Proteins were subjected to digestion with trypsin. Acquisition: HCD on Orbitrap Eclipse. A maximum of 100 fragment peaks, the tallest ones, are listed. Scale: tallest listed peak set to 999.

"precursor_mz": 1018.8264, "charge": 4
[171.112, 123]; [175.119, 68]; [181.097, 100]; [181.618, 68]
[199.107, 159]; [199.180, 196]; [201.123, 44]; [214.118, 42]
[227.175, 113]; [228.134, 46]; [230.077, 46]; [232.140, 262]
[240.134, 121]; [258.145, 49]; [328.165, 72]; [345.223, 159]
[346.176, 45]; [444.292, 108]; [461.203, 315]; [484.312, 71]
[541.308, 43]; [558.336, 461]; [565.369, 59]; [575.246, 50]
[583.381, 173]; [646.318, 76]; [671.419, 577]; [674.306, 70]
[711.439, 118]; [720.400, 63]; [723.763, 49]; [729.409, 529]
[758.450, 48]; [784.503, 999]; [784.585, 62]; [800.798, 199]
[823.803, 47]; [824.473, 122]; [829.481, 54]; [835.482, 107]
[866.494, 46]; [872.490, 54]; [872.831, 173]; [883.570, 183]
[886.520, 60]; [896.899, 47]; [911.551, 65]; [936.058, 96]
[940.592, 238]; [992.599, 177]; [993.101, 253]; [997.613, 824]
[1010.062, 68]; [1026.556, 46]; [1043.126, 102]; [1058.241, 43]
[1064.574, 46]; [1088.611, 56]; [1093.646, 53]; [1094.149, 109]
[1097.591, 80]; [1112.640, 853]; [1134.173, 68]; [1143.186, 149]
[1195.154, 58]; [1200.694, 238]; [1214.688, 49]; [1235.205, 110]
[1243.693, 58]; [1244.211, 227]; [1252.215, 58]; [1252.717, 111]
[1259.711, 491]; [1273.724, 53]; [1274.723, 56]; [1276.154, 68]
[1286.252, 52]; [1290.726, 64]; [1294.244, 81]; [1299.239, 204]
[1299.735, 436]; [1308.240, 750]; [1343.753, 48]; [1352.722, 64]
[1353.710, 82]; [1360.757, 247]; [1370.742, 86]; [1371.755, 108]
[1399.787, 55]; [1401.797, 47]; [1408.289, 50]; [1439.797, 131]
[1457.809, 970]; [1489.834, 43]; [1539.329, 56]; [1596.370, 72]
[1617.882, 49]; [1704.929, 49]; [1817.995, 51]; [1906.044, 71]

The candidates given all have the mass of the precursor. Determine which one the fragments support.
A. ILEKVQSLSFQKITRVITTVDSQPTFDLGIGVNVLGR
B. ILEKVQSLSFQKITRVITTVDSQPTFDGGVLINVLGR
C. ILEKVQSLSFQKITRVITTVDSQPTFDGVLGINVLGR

The answer is ILEKVQSLSFQKITRVITTVDSQPTFDGGVLINVLGR, option B.

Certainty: 0.99
Explained peaks:
int(LG)	171.112
y1	175.119
int(PT-18)	181.097
int(PT)	199.107
a2	199.180
int(SL)	201.123
int(NV)	214.118
b2	227.175
int(VQ)	228.134
int(DGG)	230.077
y2	232.140
int(EK-18)	240.134
int(EK)	258.145
int(PTF-18)	328.165
y3	345.223
int(PTF)	346.176
y4	444.292
int(PTFD)	461.203
b4	484.312
y5-17	541.308
y5	558.336
b5-18	565.369
int(PTFDGG)	575.246
b5	583.381
y6	671.419
b6	711.439
y14-18^2	720.400
y14^2	729.409
y7	784.503
b21^3	800.798
b23^3	872.490
y8	883.570
b15^2	886.520
b8	911.551
b16^2	936.058
y9	940.592
b17^2	992.599
b17^2+i	993.101
y10	997.613
b18^2	1043.126
b19^2	1093.646
b19^2+i	1094.149
y11	1112.640
b20-18^2	1134.173
b20^2	1143.186
b21^2	1200.694
b22-18^2	1235.205
b22^2	1244.211
y12	1259.711
b11	1273.724
b11+i	1274.723
b23-18^2	1299.239
b23-17^2	1299.735
b23^2	1308.240
y13	1360.757
b12	1401.797
y14-18	1439.797
y14	1457.809